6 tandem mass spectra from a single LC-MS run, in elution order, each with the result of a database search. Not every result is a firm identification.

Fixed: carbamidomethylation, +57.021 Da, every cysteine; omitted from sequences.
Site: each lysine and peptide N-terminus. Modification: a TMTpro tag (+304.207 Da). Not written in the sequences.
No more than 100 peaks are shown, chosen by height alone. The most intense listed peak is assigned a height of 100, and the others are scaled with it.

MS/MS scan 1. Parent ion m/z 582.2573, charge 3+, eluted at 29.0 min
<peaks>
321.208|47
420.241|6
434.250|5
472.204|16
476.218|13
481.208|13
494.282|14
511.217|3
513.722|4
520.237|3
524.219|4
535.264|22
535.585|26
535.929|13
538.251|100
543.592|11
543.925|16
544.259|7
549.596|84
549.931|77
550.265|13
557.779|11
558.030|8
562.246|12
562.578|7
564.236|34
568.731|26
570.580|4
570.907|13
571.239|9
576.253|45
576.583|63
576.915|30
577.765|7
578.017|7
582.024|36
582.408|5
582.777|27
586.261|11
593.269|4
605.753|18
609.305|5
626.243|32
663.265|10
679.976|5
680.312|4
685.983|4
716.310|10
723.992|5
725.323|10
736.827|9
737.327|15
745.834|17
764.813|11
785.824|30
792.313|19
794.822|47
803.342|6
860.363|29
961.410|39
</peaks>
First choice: DDY[+79.9663]SRDDYRR
Estimated probability: 95%
Calculated monoisotopic mass: 1743.7538 Da | Explained intensity: 40% | Bond coverage: 6 of 9 | Order not shown by the fragments: Y3-R5, Y8-R9
Peak labels: 494.282 [y3] | 609.305 [y4] | 605.753 [y8++] | 663.265 [y9++] | 420.241 [b1] | 535.264 [b2] | 511.217 [b5++] | 568.731 [b6++] | 626.243 [b7++] | 785.824 [b9++] | 549.596 [prec-H3PO4+++] | 576.253 [prec-H2O+++] | 576.583 [prec-NH3+++] | 549.931 [prec-H3PO4+++ isotope] | 550.265 [prec-H3PO4+++ 2nd isotope] | 576.915 [prec-NH3+++ isotope]

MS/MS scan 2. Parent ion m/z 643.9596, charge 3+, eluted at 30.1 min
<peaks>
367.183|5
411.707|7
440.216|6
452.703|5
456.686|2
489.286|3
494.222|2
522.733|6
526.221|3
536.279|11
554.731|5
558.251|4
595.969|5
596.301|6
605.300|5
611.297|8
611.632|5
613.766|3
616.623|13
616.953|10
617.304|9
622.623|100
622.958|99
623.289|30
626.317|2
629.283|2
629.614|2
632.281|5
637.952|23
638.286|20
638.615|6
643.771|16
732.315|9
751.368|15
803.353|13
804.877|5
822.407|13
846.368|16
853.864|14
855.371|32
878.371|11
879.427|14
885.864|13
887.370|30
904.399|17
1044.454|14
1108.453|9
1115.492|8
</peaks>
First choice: CASQAGM[+15.9949]TAY[+79.9663]GTRR
Estimated probability: 99%
Calculated monoisotopic mass: 1928.8559 Da | Explained intensity: 74% | Bond coverage: 9 of 13 | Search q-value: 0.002 | Order not shown by the fragments: C1-A2, S3-Q4, G11-R13
Peak labels: 489.286 [y4] | 732.315 [y5] | 803.353 [y6] | 904.399 [y7] | 452.703 [y7++] | 526.221 [y8++] | 1108.453 [y9] | 554.731 [y9++] | 536.279 [b2] | 751.368 [b4] | 822.407 [b5] | 879.427 [b6] | 878.371 [b13++] | 887.370 [y7-NH3] | 494.222 [y8-CH4SO++] | 1044.454 [y9-CH4SO] | 522.733 [y9-CH4SO++] | 1115.492 [y10-CH4SO] | 605.300 [b3-H2O] | 611.297 [prec-H3PO4+++] | 622.623 [prec-CH4SO+++] | 637.952 [prec-H2O+++] | 611.632 [prec-H3PO4+++ isotope] | 622.958 [prec-CH4SO+++ isotope] | 623.289 [prec-CH4SO+++ 2nd isotope] | 638.286 [prec-H2O+++ isotope] | 638.615 [prec-H2O+++ 2nd isotope]

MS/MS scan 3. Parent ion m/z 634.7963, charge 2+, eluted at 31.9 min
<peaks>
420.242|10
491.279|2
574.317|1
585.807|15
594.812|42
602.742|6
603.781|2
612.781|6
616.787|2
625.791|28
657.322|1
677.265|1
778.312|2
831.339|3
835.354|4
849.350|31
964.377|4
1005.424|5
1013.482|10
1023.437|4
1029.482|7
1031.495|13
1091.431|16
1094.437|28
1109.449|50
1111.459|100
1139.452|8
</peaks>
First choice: DATY[+79.9663]TSAR
Estimated probability: 99%
Calculated monoisotopic mass: 1267.5770 Da | Explained intensity: 27% | Bond coverage: 5 of 7 | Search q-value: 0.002 | Order not shown by the fragments: T5-S6, A7-R8
Peak labels: 677.265 [y5] | 778.312 [y6] | 849.350 [y7] | 420.242 [b1] | 491.279 [b2] | 835.354 [b4] | 1023.437 [b6] | 831.339 [y7-H2O] | 574.317 [b3-H2O] | 1005.424 [b6-H2O] | 585.807 [prec-H3PO4++] | 625.791 [prec-H2O++]

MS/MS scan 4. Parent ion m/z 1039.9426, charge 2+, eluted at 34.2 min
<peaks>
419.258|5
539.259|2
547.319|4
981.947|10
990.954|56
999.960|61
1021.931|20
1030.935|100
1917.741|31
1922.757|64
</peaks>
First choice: NQGGY[+79.9663]GGSSSSSSYGSGR
Estimated probability: 35%
Peak labels: 539.259 [y5] | 419.258 [b1] | 547.319 [b2] | 990.954 [prec-H3PO4++] | 1030.935 [prec-H2O++]

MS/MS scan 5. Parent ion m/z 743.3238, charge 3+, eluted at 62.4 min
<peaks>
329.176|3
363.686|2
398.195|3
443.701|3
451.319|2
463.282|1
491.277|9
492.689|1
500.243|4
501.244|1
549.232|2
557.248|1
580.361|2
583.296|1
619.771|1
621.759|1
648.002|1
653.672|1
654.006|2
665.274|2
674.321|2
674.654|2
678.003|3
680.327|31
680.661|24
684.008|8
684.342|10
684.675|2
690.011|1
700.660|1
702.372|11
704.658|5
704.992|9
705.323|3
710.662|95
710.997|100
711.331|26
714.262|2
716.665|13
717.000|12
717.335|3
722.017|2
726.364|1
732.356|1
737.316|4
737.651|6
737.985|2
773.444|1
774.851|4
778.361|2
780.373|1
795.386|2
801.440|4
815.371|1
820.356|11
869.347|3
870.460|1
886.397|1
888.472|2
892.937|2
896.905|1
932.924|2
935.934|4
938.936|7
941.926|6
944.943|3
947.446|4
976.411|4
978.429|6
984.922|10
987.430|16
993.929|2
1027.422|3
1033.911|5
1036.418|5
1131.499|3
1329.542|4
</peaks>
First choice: GEPNVSY[+79.9663]ICS[+79.9663]RYYR
Estimated probability: 95%
Calculated monoisotopic mass: 2226.9495 Da | Explained intensity: 58% | Bond coverage: 8 of 13 | Order not shown by the fragments: G1-E2, P3-N4, C9-S10, R11-Y13
Peak labels: 329.176 [y4++] | 492.689 [y6++] | 549.232 [y7++] | 714.262 [y9++] | 869.347 [y12++] | 491.277 [b2] | 702.372 [b4] | 801.440 [b5] | 888.472 [b6] | 1131.499 [b7] | 1027.422 [b13++] | 726.364 [y5-H3PO4] | 363.686 [y5-H3PO4++] | 886.397 [y6-H3PO4] | 443.701 [y6-H3PO4++] | 500.243 [y7-H3PO4++] | 621.759 [y8-H3PO4++] | 1329.542 [y9-H3PO4] | 665.274 [y9-H3PO4++] | 820.356 [y12-H3PO4++] | 870.460 [b6-H2O] | 815.371 [b11-H3PO4++] | 896.905 [b12-H3PO4++] | 978.429 [b13-H3PO4++] | 463.282 [a2] | 773.444 [a5] | 710.662 [prec-H3PO4+++] | 737.316 [prec-H2O+++] | 737.651 [prec-NH3+++] | 710.997 [prec-H3PO4+++ isotope] | 711.331 [prec-H3PO4+++ 2nd isotope] | 737.985 [prec-NH3+++ isotope]

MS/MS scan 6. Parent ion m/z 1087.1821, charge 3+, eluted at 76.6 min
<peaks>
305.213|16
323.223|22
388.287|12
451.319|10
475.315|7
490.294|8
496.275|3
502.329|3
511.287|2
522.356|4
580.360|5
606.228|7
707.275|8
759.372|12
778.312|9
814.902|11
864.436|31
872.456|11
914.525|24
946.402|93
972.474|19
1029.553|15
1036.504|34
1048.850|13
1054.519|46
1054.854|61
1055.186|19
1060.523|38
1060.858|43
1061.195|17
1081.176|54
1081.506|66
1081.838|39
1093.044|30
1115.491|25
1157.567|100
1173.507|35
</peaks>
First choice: LGPGGLDDRY[+79.9663]SLVSEQLEPAATSTY[+79.9663]R
Estimated probability: 90%
Calculated monoisotopic mass: 3258.5172 Da | Explained intensity: 76% | Bond coverage: 12 of 25 | Order not shown by the fragments: L1-G2, P3-D7, R9-L12, S14-E15, P19-A20, S23-R26
Peak labels: 606.228 [y4] | 707.275 [y5] | 778.312 [y6] | 946.402 [y8] | 1173.507 [y19++] | 475.315 [b2] | 914.525 [b7] | 1029.553 [b8] | 814.902 [b12++] | 864.436 [b13++] | 972.474 [b15++] | 1036.504 [b16++] | 1093.044 [b17++] | 1157.567 [b18++] | 1054.519 [prec-H3PO4+++] | 1081.176 [prec-H2O+++] | 305.213 [cleaved tag] | 1054.854 [prec-H3PO4+++ isotope] | 1055.186 [prec-H3PO4+++ 2nd isotope] | 1081.506 [prec-H2O+++ isotope] | 1081.838 [prec-H2O+++ 2nd isotope]

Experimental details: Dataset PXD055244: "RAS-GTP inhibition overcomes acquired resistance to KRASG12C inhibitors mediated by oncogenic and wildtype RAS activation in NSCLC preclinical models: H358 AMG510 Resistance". Source organism: Homo sapiens. The study examines how non-small cell lung cancer cells acquire resistance to the KRAS G12C inhibitor AMG510 (sotorasib). Parental and AMG510-resistant H358 cells, each untreated or treated with AMG510 in triplicate, were multiplexed with TMT. They were profiled for protein expression, global phosphorylation (IMAC) and tyrosine phosphorylation. Sample conditions: strain: NCI-H358; material: cells; mixed: parental and AMG510-resistant cells, untreated or AMG510-treated, 3 replicates each. Protease: trypsin. Acquisition was done on Q Exactive.